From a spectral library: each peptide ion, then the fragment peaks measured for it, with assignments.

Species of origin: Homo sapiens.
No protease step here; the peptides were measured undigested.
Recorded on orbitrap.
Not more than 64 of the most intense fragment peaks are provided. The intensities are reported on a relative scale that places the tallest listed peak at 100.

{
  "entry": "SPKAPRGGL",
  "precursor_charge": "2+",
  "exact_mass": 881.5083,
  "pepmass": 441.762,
  "peak_list": [[70.066, 54.0, "imm. P"], [72.081, 2.9], [84.045, 1.2], [84.081, 22.4, "imm. K-NH3"], [86.097, 10.7, "imm. L/I"], [110.071, 10.0], [112.087, 1.8, "imm. R-NH3"], [119.085, 1.2], [127.086, 1.8], [129.102, 53.5], [132.101, 1.5, "y1+"], [136.075, 4.1], [155.081, 1.4], [155.118, 4.9], [157.097, 50.0, "a2+"], [182.128, 1.1], [183.112, 2.5], [185.092, 27.5, "b2+"], [187.022, 2.4], [200.139, 2.7, "int(KA)"], [204.048, 24.6], [218.827, 2.4], [226.155, 24.5, "int(PK)"], [228.133, 1.1, "y3-H2O+"], [239.147, 3.8], [247.130, 1.0], [252.144, 1.0], [254.160, 1.1, "int(PR)"], [267.115, 1.3], [293.175, 1.8], [295.175, 8.1, "b3-H2O+"], [297.193, 3.1, "int(PKA)"], [313.186, 10.4, "b3+"], [331.097, 2.5], [341.705, 1.9], [366.213, 3.7, "b4-H2O+"], [384.223, 18.3, "b4+"], [384.710, 4.2], [386.217, 1.3], [389.730, 1.1, "y8-NH3++"], [410.239, 1.1], [418.249, 4.9], [418.749, 6.0], [426.999, 1.2], [457.250, 3.0], [482.273, 1.7, "y5-NH3+"], [499.298, 66.7, "y5+"], [553.306, 1.3, "y6-NH3+"], [568.320, 1.7], [570.335, 92.6, "y6+"], [585.347, 1.7], [681.398, 19.0, "y7-NH3+"], [698.431, 97.1, "y7+"], [722.410, 1.4], [751.407, 1.0, "b8+"], [769.429, 20.4], [795.480, 76.3, "y8+"], [811.489, 4.3], [852.501, 5.7], [864.494, 12.4], [882.511, 100.0, "parent+"], [1024.545, 1.2]]
}
Confidence: 0.99

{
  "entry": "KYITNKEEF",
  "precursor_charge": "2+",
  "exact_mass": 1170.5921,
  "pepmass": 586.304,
  "peak_list": [[84.045, 5.0, "imm. E-H2O"], [84.081, 75.2, "imm. K-NH3"], [86.097, 10.8, "imm. L/I"], [101.108, 6.5, "a1+"], [102.055, 7.4, "imm. E"], [104.053, 4.9], [110.071, 7.3], [120.081, 10.8, "imm. F"], [129.102, 100.0], [136.076, 21.1, "imm. Y"], [166.054, 2.9], [166.086, 11.3, "y1+"], [182.081, 7.8], [195.112, 2.5], [197.164, 3.2], [203.102, 2.8], [226.119, 4.4], [240.134, 5.8], [243.145, 6.4], [247.144, 9.2], [249.159, 3.2], [274.155, 2.9, "b2-H2O+"], [275.138, 6.3, "b2-NH3+"], [277.117, 14.1, "y2-H2O+"], [292.164, 7.3, "b2+"], [327.165, 4.0], [329.099, 4.0], [344.192, 5.0, "int(TNK)"], [387.238, 4.4, "b3-H2O+"], [405.250, 6.2, "b3+"], [430.733, 2.8, "b7-NH3++"], [455.222, 3.5], [457.275, 4.5, "int(ITNK)"], [473.235, 7.6, "int(TNKE)"], [503.761, 3.3, "b8++"], [504.263, 5.5], [505.255, 2.9], [506.292, 3.1, "b4+"], [552.260, 7.3, "y4+"], [553.785, 3.4], [568.311, 4.0], [577.285, 3.4], [602.275, 7.5], [603.318, 5.7, "b5-NH3+"], [620.345, 4.5, "b5+"], [637.360, 2.7], [666.309, 6.0, "y5+"], [715.365, 10.8], [731.370, 3.8], [732.357, 5.8], [748.428, 2.6, "b6+"], [749.367, 4.5], [750.348, 2.7], [767.355, 12.6, "y6+"], [806.355, 4.4], [859.460, 4.4, "b7-H2O+"], [860.440, 5.7, "b7-NH3+"], [878.415, 5.6], [880.438, 17.3, "y7+"], [978.527, 2.6], [1024.525, 5.1], [1043.506, 9.3, "y8+"], [1107.569, 8.6], [1154.566, 10.1]]
}
Confidence: 0.99

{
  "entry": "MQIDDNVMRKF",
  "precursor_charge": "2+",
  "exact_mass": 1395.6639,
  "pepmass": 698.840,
  "peak_list": [[101.069, 3.3, "imm. Q"], [102.055, 1.7], [104.053, 53.1, "imm. M"], [110.071, 8.4], [120.081, 15.2, "imm. F"], [129.102, 15.1], [136.075, 25.8], [145.424, 1.9], [149.074, 32.3], [165.054, 2.0], [166.086, 4.3, "y1+"], [171.076, 1.6], [182.081, 5.6], [187.143, 3.7], [197.127, 4.1], [201.123, 2.6], [207.111, 1.6], [214.154, 4.3, "int(QI-CO)"], [215.138, 1.5], [216.097, 1.8], [220.395, 3.3], [232.110, 2.6, "a2+"], [239.094, 1.5], [242.149, 1.6, "int(QI)"], [243.079, 14.7, "b2-NH3+"], [259.123, 2.0], [260.106, 74.1, "b2+"], [277.152, 2.3, "y2-NH3+"], [285.203, 1.8, "int(RK)"], [294.180, 4.2, "y2+"], [373.189, 4.3, "b3+"], [416.243, 1.4, "int(MRK)"], [450.280, 5.6, "y3+"], [488.216, 1.5, "b4+"], [512.744, 2.0, "y8++"], [541.782, 1.5], [581.320, 10.7, "y4+"], [616.733, 1.8], [624.810, 4.4], [625.303, 6.2], [629.351, 2.0], [633.319, 4.3, "y10++"], [680.385, 7.8, "y5+"], [681.317, 4.0], [690.323, 1.9, "parent-NH3++"], [744.372, 2.2], [768.608, 1.6], [777.405, 2.3, "y6-NH3+"], [794.431, 28.1, "y6+"], [855.443, 2.1], [859.403, 7.5], [892.430, 2.0, "y7-NH3+"], [893.392, 1.6], [909.460, 28.1, "y7+"], [972.489, 8.2], [1007.451, 3.7, "y8-NH3+"], [1024.485, 65.2, "y8+"], [1103.498, 2.0, "b9+"], [1120.565, 2.3], [1137.568, 100.0, "y9+"], [1230.590, 4.8], [1247.609, 14.7, "y10-H2O+"], [1265.628, 4.9, "y10+"], [1396.673, 50.5, "parent+"]]
}
Confidence: 0.99